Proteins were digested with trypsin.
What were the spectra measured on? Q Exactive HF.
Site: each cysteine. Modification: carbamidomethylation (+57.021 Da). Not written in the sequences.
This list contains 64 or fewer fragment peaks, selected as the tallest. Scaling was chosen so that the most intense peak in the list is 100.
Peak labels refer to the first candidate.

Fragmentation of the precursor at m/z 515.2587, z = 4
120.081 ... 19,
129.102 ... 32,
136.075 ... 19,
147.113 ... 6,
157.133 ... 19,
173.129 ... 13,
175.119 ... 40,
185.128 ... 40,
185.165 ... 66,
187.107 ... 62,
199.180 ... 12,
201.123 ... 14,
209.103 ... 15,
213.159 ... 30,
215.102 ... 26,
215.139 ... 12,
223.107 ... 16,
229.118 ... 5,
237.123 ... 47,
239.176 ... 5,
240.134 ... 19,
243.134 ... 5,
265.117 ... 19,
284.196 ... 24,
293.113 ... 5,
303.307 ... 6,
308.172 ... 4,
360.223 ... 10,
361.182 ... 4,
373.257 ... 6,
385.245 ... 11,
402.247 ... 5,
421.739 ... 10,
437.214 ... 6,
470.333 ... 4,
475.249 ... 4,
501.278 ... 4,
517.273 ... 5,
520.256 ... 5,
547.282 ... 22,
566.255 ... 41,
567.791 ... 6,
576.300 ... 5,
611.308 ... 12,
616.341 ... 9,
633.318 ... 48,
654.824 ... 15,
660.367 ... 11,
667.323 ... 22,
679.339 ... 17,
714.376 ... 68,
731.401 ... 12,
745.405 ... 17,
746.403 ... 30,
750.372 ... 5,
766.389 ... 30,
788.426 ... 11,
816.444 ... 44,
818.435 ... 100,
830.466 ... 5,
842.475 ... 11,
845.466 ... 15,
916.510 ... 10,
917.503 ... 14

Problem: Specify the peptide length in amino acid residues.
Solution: Length: 18 residues.

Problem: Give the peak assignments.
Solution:
- y1 +R, 175.12
- y3 +VV, 373.26
- y6 +PED, 714.38
- y7 +K, 842.48
- y7++, 421.74
- y9++ +YE, 567.79
- y10++ +S, 611.31
- y11++ +S, 654.82
- b2 +AH, 209.10
- b3 +V, 308.17
- b4 +E, 437.21
- b5 +E, 566.26
- b6 +L, 679.34
- b7 +A, 750.37
- imm. Y, 136.08

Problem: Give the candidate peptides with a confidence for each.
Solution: AHVEELASSYEKPEDVVR
Est. probability: 99%

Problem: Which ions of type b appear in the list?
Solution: b2, b3, b4, b5, b6 and b7.